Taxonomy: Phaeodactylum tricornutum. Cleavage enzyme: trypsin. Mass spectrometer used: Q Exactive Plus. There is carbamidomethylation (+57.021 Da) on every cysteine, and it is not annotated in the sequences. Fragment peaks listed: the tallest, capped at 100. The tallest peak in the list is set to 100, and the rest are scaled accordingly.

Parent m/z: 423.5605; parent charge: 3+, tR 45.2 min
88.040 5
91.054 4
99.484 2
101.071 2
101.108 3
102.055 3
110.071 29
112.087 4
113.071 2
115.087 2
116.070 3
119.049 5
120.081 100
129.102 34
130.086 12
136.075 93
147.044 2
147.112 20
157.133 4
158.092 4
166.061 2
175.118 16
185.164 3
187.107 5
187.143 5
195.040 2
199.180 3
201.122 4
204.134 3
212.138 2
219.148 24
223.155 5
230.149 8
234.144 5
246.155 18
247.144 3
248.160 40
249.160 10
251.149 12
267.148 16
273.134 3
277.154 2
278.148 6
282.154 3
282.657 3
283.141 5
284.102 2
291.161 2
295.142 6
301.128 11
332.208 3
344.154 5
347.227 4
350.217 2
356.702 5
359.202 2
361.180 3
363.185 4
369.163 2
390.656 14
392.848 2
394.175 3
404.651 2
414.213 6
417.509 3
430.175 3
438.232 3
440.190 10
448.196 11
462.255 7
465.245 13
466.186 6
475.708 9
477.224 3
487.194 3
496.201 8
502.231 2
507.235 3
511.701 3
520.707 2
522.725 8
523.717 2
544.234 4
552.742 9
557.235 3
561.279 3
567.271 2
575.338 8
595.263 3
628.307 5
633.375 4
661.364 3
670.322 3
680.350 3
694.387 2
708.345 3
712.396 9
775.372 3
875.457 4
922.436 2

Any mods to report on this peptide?
Modifications to report: none.

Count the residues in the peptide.
Residues: 10.

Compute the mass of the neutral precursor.
Result 1267.660 Da; calc: (m/z − 1.00728) × 3.

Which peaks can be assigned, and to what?
y1+ +K 147.112; y2+ +T 248.160; y3+ +D 363.185; y4+ +V 462.255; y5+ +L 575.338; y6+ +H 712.396; y6++ 356.702; y7+ +Y 875.457; y7++ 438.232; b2+ +VF 247.144; y1-H2O+ 129.102; y1-NH3+ 130.086; y2-H2O+ 230.149; y2-NH3++ 116.070; y6-H2O+ 694.387; a2+ 219.148; int. HL-CO 223.155; int. HL 251.149; int. FF-CO 267.148; int. YH-CO 273.134; int. FF 295.142; int. YH 301.128; int. HLV 350.217; int. YHL 414.213; int. FYH 448.196; int. HLVD 465.245; int. FYHL 561.279; int. FFYH 595.263; imm(D) 88.040; imm(K) 101.108; imm(H) 110.071; imm(F) 120.081; imm(Y) 136.075

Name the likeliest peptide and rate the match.
VFFYHLVDTK (confidence 0.99)

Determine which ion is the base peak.
The peak at m/z 120.081 is the ion imm(F), which here means the immonium ion of phenylalanine.

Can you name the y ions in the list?
y1, y2, y3, y4, y5, y6 and y7.

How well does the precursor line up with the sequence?
Calculated m/z 423.5606 implies an error of -0.3 ppm.